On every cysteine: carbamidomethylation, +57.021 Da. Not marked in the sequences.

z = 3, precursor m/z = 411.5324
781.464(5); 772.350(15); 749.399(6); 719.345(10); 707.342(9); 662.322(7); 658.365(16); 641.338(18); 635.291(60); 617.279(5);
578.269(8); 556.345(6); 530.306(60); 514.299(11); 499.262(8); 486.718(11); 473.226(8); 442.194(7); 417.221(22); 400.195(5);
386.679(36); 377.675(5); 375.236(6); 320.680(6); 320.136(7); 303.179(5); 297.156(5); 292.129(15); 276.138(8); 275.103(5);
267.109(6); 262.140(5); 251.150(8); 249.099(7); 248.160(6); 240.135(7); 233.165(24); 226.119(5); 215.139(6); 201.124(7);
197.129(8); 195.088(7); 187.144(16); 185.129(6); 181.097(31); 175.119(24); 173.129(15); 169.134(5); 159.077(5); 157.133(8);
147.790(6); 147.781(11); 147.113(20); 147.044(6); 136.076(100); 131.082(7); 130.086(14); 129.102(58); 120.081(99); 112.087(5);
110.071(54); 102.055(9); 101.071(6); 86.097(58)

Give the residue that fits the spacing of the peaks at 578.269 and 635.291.
The peaks are 57.022 apart, matching glycine (G) with residue mass 57.021.

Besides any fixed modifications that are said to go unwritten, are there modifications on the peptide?
Yes. On the peptide: oxidation on W8.

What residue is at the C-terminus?
R, arginine.

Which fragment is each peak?
175.119 = y1 +R | 578.269 = y4 +SW(+15.99)N | 635.291 = y5 +G | 772.350 = y6 +H | 386.679 = y6++ | 486.718 = y8++ +AE | 473.226 = y3-H2O | 617.279 = y5-H2O | 377.675 = y6-H2O++ | 442.194 = y7-H2O++ | 233.165 = a2 | 86.097 = L/I immonium | 102.055 = E immonium | 110.071 = H immonium | 112.087 = R-NH3 immonium | 120.081 = F immonium

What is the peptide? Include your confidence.
FIAEHGSW(+15.99)NR
Posterior probability: 0.99

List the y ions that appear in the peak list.
y1, y4, y5, y6 and y8.